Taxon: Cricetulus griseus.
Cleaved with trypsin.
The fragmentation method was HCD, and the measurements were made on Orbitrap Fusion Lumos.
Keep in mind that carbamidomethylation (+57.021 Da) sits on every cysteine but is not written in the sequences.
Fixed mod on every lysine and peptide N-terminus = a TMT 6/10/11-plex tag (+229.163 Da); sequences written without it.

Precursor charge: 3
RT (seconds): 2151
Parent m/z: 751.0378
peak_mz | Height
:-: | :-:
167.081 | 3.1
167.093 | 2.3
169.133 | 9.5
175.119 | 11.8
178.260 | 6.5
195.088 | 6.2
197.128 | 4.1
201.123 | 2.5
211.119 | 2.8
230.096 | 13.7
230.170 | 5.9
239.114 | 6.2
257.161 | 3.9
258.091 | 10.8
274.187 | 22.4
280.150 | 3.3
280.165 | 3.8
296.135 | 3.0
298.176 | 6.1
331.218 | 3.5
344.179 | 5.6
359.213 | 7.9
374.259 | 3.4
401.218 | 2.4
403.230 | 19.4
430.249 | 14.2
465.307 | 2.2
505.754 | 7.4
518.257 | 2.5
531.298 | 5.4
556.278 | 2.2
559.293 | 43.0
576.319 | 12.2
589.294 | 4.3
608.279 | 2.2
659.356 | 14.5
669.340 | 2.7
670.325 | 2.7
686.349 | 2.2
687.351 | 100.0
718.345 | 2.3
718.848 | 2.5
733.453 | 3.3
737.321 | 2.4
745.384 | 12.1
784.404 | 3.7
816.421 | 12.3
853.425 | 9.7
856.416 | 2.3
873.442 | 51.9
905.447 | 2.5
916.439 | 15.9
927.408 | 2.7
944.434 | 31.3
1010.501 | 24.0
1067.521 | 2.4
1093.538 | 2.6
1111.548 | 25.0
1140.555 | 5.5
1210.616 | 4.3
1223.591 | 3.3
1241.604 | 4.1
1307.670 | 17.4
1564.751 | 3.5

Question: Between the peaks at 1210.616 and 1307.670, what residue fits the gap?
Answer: With a residue mass of 97.053, proline (P) matches the gap of 97.054.

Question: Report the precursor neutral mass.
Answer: 2250.092 Da; that is (m/z − 1.00728) times 3.

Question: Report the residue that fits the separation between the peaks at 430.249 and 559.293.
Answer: The gap amounts to 129.044; the matching residue is glutamate (E) at residue mass 129.043.

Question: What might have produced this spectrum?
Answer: EAEQPCPVTHGAGVADEVR (very high, 99%)

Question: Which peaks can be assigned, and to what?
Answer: 167.093 = internal HG-CO, 169.133 = internal PV-CO, 175.119 = y1, 195.088 = internal HG, 197.128 = internal PV, 201.123 = internal VT, 211.119 = internal TH-CO, 230.096 = internal PC-CO, 230.170 = whole tag, 239.114 = internal TH, 257.161 = y2-NH3, 258.091 = internal PC, 274.187 = y2, 280.165 = internal PVT-H2O, 296.135 = internal THG, 298.176 = internal PVT, 331.218 = a1, 359.213 = b1, 403.230 = y3, 430.249 = b2, 505.754 = y10^2+, 518.257 = y4, 531.298 = a3, 556.278 = y11^2+, 559.293 = b3, 589.294 = y5, 659.356 = a4, 669.340 = b4-H2O, 670.325 = b4-NH3, 687.351 = b4, 718.345 = b11^2+, 718.848 = b11^2+ iso1, 745.384 = y7, 784.404 = b5, 816.421 = y8, 856.416 = y9-NH3, 873.442 = y9, 916.439 = a6, 927.408 = b6-NH3, 944.434 = b6, 1010.501 = y10, 1093.538 = y11-H2O, 1111.548 = y11, 1140.555 = b8, 1210.616 = y12, 1223.591 = b9-H2O, 1241.604 = b9, 1307.670 = y13, 1564.751 = y15

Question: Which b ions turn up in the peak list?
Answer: b1, b2, b3, b4, b5, b6, b8, b9 and b11.

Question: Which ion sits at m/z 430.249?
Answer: That's b2 at m/z 430.249, in other words the first 2 residues (EA), charge 1+.

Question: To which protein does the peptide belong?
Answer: Opioid growth factor receptor (Ogfr, A0A8C2MI17), residues 405 to 423.